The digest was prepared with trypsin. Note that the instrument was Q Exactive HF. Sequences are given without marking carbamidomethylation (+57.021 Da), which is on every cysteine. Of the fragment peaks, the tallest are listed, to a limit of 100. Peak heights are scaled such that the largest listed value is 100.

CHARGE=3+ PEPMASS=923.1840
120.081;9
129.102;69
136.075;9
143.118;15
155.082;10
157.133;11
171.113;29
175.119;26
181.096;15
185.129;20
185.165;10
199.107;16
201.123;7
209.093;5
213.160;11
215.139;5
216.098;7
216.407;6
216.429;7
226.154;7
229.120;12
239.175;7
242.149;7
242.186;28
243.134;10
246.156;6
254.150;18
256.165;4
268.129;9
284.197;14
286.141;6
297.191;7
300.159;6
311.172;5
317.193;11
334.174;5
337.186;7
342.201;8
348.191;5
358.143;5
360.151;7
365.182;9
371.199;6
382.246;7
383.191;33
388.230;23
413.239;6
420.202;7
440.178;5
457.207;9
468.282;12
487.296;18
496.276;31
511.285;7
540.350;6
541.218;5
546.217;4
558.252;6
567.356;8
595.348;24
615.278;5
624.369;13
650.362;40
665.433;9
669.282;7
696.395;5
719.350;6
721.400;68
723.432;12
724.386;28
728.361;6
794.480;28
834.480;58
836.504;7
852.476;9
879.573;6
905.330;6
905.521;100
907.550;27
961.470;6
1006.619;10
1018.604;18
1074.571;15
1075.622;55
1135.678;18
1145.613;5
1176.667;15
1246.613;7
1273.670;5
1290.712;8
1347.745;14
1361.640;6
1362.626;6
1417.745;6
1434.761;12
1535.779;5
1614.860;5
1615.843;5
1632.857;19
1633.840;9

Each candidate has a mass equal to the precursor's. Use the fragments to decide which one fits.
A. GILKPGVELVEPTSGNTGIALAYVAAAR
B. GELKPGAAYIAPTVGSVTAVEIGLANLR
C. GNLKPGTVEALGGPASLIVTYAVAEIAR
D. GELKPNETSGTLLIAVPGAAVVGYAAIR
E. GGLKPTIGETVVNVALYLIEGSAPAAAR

A. Matched b and y ions stand at 23 for A, 3 for B, 2 for C, 3 for D and 4 for E.

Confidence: almost certain
Fragment assignments: 175.119 -> y(1), 246.156 -> y(2), 317.193 -> y(3), 388.230 -> y(4), 487.296 -> y(5), 650.362 -> y(6), 721.400 -> y(7), 834.480 -> y(8), 905.521 -> y(9), 1018.604 -> y(10), 1075.622 -> y(11), 1176.667 -> y(12), 1290.712 -> y(13), 1347.745 -> y(14), 1434.761 -> y(15), 1632.857 -> y(17), 171.113 -> b(2), 284.197 -> b(3), 665.433 -> b(7), 794.480 -> b(8), 907.550 -> b(9), 1006.619 -> b(10), 1135.678 -> b(11), 371.199 -> y(4)-NH3, 1273.670 -> y(13)-NH3, 1417.745 -> y(15)-NH3, 1614.860 -> y(17)-H2O, 1615.843 -> y(17)-NH3, 143.118 -> a(2), 155.082 -> internal PG, 157.133 -> internal IA-CO, 181.096 -> internal PT-H2O, 185.129 -> internal IA, 185.165 -> internal LV-CO, 199.107 -> internal PT, 201.123 -> internal VE-CO, 213.160 -> internal LV, 215.139 -> internal EL-CO, 216.098 -> internal NT, 226.154 -> internal KP, 229.120 -> internal VE, 242.149 -> internal GIA, 242.186 -> internal LK, 243.134 -> internal EL, 254.150 -> internal PGV, 256.165 -> internal ALA, 268.129 -> internal GVE-H2O, 286.141 -> internal GVE, 334.174 -> internal AYV, 342.201 -> internal VEL, 348.191 -> internal LAY, 360.151 -> internal TSGN, 382.246 -> internal KPGV, 383.191 -> internal PGVE, 457.207 -> internal PTSGN, 496.276 -> internal PGVEL, 558.252 -> internal PTSGNT, 595.348 -> internal PGVELV, 136.075 -> immonium Y